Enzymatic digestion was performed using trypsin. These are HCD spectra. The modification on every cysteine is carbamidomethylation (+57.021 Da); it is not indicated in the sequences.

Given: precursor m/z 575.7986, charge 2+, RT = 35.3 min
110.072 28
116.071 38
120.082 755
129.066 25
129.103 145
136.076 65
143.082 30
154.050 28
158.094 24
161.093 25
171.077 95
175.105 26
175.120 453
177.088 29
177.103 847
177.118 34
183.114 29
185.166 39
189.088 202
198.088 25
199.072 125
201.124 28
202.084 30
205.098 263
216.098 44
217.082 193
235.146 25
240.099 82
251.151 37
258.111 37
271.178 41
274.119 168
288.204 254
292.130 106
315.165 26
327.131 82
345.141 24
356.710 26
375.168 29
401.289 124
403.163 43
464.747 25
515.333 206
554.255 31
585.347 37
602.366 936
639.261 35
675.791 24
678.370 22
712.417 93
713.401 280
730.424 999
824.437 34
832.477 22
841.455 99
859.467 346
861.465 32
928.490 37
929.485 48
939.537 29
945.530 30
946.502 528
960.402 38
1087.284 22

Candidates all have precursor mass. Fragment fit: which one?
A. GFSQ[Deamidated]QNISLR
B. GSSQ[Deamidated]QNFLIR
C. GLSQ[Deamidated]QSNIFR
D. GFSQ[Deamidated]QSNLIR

Pick D, GFSQ[Deamidated]QSNLIR. Matching the b and y ions to the spectrum gives 8 for A, 3 for B, 1 for C and 10 for D.

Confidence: 99%
Ion assignments:
ion	m/z
imm. F	120.082
y1-NH3	158.094
y1	175.120
a2	177.103
int(SQ[Deamidated]-CO)	189.088
int(QS-H2O)	198.088
int(SQ[Deamidated]-H2O)	199.072
int(SN)	202.084
b2	205.098
int(QS)	216.098
int(SQ[Deamidated])	217.082
int(Q[Deamidated]Q)	258.111
y2-NH3	271.178
b3-H2O	274.119
y2	288.204
b3	292.130
int(SNL)	315.165
int(SQ[Deamidated]Q-H2O)	327.131
int(SQ[Deamidated]Q)	345.141
y6-H2O 2+	356.710
y3	401.289
b4-H2O	403.163
y8-H2O 2+	464.747
y4	515.333
y5	602.366
y6-H2O	712.417
y6-NH3	713.401
y6	730.424
y7-H2O	841.455
y7	859.467
y8-H2O	928.490
y8	946.502